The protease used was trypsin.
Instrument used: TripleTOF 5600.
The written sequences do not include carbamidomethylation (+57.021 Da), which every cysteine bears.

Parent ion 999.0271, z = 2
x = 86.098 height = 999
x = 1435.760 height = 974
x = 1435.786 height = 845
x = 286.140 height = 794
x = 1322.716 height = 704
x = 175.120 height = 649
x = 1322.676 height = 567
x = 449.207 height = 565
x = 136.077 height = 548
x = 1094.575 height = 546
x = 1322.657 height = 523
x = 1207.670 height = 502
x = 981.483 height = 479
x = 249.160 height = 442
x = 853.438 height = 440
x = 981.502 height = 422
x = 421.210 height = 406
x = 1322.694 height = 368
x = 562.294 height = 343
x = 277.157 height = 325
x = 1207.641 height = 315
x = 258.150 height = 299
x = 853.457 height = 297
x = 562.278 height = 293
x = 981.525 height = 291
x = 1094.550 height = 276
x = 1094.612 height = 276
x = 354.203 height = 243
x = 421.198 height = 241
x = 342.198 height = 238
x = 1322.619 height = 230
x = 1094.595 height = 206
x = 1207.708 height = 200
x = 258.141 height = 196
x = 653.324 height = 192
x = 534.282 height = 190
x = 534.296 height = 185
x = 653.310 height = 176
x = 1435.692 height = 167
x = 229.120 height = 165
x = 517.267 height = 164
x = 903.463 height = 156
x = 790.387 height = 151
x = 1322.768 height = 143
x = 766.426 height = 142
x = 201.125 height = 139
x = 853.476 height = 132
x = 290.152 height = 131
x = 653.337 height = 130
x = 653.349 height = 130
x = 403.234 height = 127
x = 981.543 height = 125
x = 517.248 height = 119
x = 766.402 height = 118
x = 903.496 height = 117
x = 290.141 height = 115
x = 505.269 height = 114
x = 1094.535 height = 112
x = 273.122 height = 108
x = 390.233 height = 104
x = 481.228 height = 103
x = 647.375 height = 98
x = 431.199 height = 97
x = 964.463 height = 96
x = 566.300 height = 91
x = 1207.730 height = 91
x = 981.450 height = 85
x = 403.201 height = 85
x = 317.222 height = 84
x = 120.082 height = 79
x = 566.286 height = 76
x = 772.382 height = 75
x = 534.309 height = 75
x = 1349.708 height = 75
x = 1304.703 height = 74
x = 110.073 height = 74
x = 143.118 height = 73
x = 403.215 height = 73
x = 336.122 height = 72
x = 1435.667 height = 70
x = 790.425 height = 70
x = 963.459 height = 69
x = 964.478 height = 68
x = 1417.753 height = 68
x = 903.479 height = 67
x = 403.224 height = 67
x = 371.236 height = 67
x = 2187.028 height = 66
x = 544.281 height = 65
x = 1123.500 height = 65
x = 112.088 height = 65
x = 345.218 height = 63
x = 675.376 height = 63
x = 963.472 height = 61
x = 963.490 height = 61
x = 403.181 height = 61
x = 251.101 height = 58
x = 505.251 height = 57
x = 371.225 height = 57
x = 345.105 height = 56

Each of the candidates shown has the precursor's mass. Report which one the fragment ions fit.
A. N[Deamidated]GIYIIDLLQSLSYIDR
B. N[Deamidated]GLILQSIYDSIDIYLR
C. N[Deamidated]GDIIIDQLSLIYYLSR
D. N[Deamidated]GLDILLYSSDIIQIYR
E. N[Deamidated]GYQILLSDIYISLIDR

A. Per candidate, the matched b and y ions number 18 for A, 2 for B, 1 for C, 4 for D and 4 for E.

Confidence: 98%
Annotated peaks:
- imm(L/I), 86.098
- imm(R-NH3), 112.088
- imm(Y), 136.077
- y1, 175.120
- SL internal, 201.125
- ID internal, 229.120
- IY-CO internal, 249.160
- SY internal, 251.101
- a3, 258.141
- y2-NH3, 273.122
- IY internal, 277.157
- b3, 286.140
- y2, 290.141
- y3, 403.234
- a4, 421.210
- b4-H2O, 431.199
- b4, 449.207
- YIID internal, 505.269
- a5, 534.296
- b5-H2O, 544.281
- b5, 562.294
- y4, 566.300
- a6, 647.375
- y5, 653.324
- y11-NH3++, 653.337
- b6, 675.376
- y6, 766.402
- y13-NH3++, 766.426
- b7-H2O, 772.382
- b7, 790.387
- y7, 853.438
- b8, 903.479
- y8-H2O, 963.490
- y8-NH3, 964.478
- y8, 981.502
- y9, 1094.575
- y10, 1207.670
- y11-H2O, 1304.703
- y11, 1322.694
- y12-H2O, 1417.753
- y12, 1435.786